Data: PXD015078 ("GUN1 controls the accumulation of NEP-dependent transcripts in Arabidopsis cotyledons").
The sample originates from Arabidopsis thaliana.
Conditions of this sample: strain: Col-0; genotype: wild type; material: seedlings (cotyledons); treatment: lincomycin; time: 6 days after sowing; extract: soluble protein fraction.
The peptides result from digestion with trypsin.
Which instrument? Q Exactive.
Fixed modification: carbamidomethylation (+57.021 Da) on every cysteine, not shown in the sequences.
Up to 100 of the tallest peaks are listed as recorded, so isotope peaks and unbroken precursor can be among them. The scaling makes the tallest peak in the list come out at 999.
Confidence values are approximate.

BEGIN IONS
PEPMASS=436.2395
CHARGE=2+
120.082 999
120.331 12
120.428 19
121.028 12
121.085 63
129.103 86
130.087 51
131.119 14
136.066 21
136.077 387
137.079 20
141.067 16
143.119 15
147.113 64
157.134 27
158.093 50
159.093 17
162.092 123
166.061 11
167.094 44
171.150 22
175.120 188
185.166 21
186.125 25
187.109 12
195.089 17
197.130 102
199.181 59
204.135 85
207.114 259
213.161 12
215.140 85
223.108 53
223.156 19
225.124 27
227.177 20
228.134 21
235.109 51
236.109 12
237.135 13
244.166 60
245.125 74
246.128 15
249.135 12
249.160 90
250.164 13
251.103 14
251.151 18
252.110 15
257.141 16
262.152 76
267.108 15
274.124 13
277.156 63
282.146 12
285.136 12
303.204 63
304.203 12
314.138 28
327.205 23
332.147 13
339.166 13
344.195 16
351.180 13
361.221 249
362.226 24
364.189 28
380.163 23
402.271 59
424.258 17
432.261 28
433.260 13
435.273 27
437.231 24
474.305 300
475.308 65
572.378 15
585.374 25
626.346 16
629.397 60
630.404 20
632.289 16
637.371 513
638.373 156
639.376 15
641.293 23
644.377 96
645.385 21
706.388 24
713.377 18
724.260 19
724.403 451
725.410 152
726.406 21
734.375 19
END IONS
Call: FSYLVSR
ID confidence: secure
Other possibilities: n/a
Elemental formula: C41H62N10O11 | Calculated mass: 870.4600 Da | Error: +5.2 ppm | Cleavages seen: 6 of 6 | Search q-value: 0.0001 | Stretches of unproven order: none
Assigned peaks: 175.12 is y1, 262.15 is y2, 361.22 is y3, 474.31 is y4, 637.37 is y5, 724.40 is y6, 235.11 is b2, 158.09 is y1-17, 245.13 is y2-17, 344.20 is y3-17, 706.39 is y6-18, 380.16 is b3-18, 207.11 is a2, 185.17 is internal LV-28, 187.11 is internal VS, 213.16 is internal LV, 223.11 is internal SY-28, 249.16 is internal YL-28, 251.10 is internal SY, 277.16 is internal YL, 364.19 is internal SYL, 120.08 is imm F, 136.08 is imm Y, 137.08 is imm Y iso1, 246.13 is y2-17 iso1, 250.16 is internal YL-28 iso1, 362.23 is y3 iso1, 475.31 is y4 iso1, 638.37 is y5 iso1, 639.38 is y5 iso2, 725.41 is y6 iso1